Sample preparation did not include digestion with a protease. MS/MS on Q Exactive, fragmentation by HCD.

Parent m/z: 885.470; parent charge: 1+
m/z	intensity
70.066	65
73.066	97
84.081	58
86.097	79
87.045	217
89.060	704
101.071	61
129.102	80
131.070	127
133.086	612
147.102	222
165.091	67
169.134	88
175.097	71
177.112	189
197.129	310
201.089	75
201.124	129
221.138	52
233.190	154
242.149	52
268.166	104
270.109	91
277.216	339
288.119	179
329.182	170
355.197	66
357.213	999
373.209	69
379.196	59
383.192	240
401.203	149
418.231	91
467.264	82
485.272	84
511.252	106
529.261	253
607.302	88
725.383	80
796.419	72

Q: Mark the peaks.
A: 357.21 [y4], 485.27 [y5], 201.09 [b2], 288.12 [b3], 401.20 [b4], 529.26 [b5], 725.38 [b7], 796.42 [b8], 242.15 [y3-H2O], 383.19 [b4-H2O], 511.25 [b5-H2O], 373.21 [a4], 268.17 [int. PVA], 329.18 [int. SLQ], 70.07 [imm. P], 86.10 [imm. L/I], 101.07 [imm. Q]

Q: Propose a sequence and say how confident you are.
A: {"AESLQPVAA": 0.99}

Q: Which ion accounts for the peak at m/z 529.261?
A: The signal at m/z 529.261 corresponds to b5, namely the first 5 residues (AESLQ), charge 1+.

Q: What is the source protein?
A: Biorientation of chromosomes in cell division protein 1-like 1 (BOD1L1, Q8NFC6), residues 2165 to 2173.

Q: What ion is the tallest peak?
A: The peak at m/z 357.213 is the ion y4, which here means the last 4 residues (PVAA), charge 1+.